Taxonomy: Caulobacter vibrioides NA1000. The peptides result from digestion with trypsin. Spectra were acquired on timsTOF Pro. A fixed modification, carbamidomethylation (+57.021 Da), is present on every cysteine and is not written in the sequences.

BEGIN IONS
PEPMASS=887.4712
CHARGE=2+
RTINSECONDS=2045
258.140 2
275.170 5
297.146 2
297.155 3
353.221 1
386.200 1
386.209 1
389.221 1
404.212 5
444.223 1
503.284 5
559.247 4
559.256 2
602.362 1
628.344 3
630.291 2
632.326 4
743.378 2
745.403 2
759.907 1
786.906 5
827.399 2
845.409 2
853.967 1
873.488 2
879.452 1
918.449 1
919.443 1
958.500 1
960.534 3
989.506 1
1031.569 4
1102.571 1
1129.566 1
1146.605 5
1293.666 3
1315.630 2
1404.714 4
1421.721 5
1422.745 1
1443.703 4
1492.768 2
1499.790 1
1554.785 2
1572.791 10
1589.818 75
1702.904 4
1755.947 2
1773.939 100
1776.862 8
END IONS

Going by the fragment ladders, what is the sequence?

The precursor ion (m/z 887.4712, charge 2+) has a neutral mass of 1772.928 Da.

y ions, from the C-terminus, starting at water plus a proton (19.018):
y2 275.170: +256.152 = a gap that fits K + Q (order open)
y3 404.212: +129.042 = E
y4 503.284: +99.072 = V
y5 632.326: +129.042 = E
y6 745.403: +113.077 = L/I
y7 873.488: +128.085 = K
y8 960.534: +87.046 = S
y9 1031.569: +71.035 = A
y10 1146.605: +115.036 = D
y11 1293.666: +147.061 = F
y12 1421.721: +128.055 = Q
y13 1492.768: +71.047 = A
y14 1589.818: +97.050 = P
y15 1702.904: +113.086 = L/I
From the end of the y ladder to the whole peptide (MH+): 71.03 = A

From the N-terminus, the b series, with one proton (1.007) as its origin:
b(n) 353.221: +352.214 = a gap of unknown composition
b(n) 628.344: +275.123 = a gap that fits F + Q, or K + M(+15.99) (order open)
b(n) 743.378: +115.034 = D
b(n) 1499.790: +756.412 = a gap of unknown composition
From the end of the b ladder to the whole peptide (MH+, less water): 256.13 = a gap that fits K + Q, or Q + Q (order open)

Putting the steps together: ALPAQFDASKLEVE<256.152>. This is not a full sequence. I and L are not distinguished.

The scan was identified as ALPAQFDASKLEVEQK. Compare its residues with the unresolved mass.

Gap 256.152 -> QK (256.154)
Whole peptide: calculated 1772.931 Da, measured 1772.928.

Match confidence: 99%
Explained peaks: 275.170 = y2 +QK, 404.212 = y3 +E, 503.284 = y4 +V, 632.326 = y5 +E, 745.403 = y6 +L, 873.488 = y7 +K, 960.534 = y8 +S, 1031.569 = y9 +A, 1146.605 = y10 +D, 1293.666 = y11 +F, 1421.721 = y12 +Q, 1492.768 = y13 +A, 1589.818 = y14 +P, 1702.904 = y15 +L, 353.221 = b4, 628.344 = b6 +QF, 743.378 = b7 +D, 1499.790 = b14, 258.140 = y2-NH3, 386.200 = y3-H2O, 1129.566 = y10-NH3, 1404.714 = y12-NH3, 1572.791 = y14-NH3, 786.906 = y14-NH3^2, 1773.939 = prec, 297.155 = int(PAQ), 444.223 = int(PAQF), 559.247 = int(PAQFD), 630.291 = int(PAQFDA)